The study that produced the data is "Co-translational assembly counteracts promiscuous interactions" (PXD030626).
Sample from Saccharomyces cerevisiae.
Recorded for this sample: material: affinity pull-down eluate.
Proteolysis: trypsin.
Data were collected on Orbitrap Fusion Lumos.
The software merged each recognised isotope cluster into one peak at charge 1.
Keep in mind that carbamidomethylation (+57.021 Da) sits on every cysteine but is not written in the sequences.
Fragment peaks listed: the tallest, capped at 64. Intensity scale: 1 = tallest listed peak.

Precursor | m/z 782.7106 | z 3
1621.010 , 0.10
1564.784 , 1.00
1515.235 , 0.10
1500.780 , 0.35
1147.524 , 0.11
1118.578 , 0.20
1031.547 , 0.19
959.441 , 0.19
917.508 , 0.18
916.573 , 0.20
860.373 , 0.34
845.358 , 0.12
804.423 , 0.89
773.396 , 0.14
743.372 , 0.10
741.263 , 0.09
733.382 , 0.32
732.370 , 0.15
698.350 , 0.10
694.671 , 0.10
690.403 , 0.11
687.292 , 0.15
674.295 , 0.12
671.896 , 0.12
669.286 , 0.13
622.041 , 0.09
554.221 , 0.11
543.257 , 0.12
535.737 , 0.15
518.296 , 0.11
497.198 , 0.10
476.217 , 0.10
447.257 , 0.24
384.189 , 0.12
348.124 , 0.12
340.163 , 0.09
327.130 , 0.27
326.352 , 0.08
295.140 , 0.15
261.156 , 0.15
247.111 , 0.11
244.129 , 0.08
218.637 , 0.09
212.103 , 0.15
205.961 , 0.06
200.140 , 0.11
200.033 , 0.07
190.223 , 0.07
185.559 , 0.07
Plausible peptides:
1. SAPNDSTTAPTNASNIANTASVNK (highly likely, 90%)
Modified residues: none
Molecular formula: C94H156N30O40
Monoisotopic mass: 2345.1095 Da
Mass error: +0.2 ppm
Matched intensity: 36%
Protein match: ATF/CREB activator 2 (CST6, P40535)
Taxon: Saccharomyces cerevisiae
Observed mass: 2345.110 Da
Residues the ladder does not order: S1-A9, P10-A13, N18-T19, S21-V22, N23-K24
Labelled peaks: y2+ +NK at 261.156 | y4+ +SV at 447.257 | y5+ +A at 518.296 | y7+ +NT at 733.382 | y8+ +A at 804.423 | y9+ +I at 917.508 | y10+ +N at 1031.547 | y11+ +S at 1118.578 | b9+ at 845.358 | y2-NH3+ at 244.129 | b6-H2O+ at 554.221 | internal PND at 327.130 | internal APTN at 384.189